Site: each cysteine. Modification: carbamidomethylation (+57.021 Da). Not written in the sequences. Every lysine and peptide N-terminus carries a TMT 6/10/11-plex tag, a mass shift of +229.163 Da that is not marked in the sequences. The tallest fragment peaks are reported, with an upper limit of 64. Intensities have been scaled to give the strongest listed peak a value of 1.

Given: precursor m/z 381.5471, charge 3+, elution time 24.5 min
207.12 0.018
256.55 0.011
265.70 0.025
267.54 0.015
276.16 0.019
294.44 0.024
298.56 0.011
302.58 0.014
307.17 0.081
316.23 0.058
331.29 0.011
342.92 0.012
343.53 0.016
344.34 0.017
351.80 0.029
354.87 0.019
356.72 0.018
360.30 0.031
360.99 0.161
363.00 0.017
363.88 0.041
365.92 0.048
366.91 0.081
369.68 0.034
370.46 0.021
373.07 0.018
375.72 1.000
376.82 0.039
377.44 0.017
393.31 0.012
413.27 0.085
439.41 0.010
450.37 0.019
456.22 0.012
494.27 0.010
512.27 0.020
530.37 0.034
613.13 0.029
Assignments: 413.27 y(3), 307.17 y(5)²⁺, 366.91 y(6)-H2O²⁺, 316.23 b(3)²⁺, 365.92 b(4)²⁺, 530.37 b(2), 265.70 b(2)²⁺
Suggested sequence: YHTVHTR, 99%
Modifications: only the fixed ones | Chemical formula: C48[13C]4H80N15[15N]O13 | Calculated mass: 1141.6195 Da | Matched intensity: 19% | Backbone bonds with an ion: 3 of 6 | Taxon: Paratrimastix pyriformis | Precursor neutral mass: 1141.619 Da | Residues whose order the peaks leave open: Y1-H2, H5-R7

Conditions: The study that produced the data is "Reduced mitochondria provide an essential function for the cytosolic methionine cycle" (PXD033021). Species sampled: Paratrimastix pyriformis. Sample details: material: cells; tmt channels: differential centrifugation subcellular fractions (LOPIT). Proteins were cut into peptides with trypsin. The spectra come from Orbitrap Fusion, and fragmentation was by CID. The fragment scans are low resolution (about ±0.5 m/z).